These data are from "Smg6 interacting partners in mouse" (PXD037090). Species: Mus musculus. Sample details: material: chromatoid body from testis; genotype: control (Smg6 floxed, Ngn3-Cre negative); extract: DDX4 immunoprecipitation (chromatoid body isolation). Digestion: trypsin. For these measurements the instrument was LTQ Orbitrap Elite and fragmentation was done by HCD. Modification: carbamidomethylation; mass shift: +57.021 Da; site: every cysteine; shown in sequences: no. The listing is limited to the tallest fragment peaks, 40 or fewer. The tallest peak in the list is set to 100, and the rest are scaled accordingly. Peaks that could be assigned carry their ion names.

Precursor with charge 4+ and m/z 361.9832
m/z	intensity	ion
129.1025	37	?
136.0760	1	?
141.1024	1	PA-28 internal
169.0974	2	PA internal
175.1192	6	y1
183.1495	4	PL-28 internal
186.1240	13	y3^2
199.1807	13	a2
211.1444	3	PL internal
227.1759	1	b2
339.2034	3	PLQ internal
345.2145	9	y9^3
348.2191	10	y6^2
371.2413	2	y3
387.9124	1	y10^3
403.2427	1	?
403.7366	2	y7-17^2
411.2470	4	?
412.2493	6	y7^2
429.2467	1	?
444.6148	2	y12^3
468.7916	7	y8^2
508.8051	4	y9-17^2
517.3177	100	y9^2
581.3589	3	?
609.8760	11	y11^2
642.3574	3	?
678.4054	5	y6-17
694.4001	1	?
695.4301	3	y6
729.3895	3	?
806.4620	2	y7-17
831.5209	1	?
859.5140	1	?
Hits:
  LIGKPLQPARPVR (prob. 99%)
Modifications: none
Molecular formula: C66H117N21O15
Calculated mass: 1443.9038 Da
Mass error: -0.1 ppm
Bonds covered: 9 of 12
Protein: Predicted gene 11837 (Gm11837, A0A9L6KDP1)
Species: Mus musculus
Measured neutral mass: 1443.904 Da
Stretches of unproven order: P8-R10, P11-V12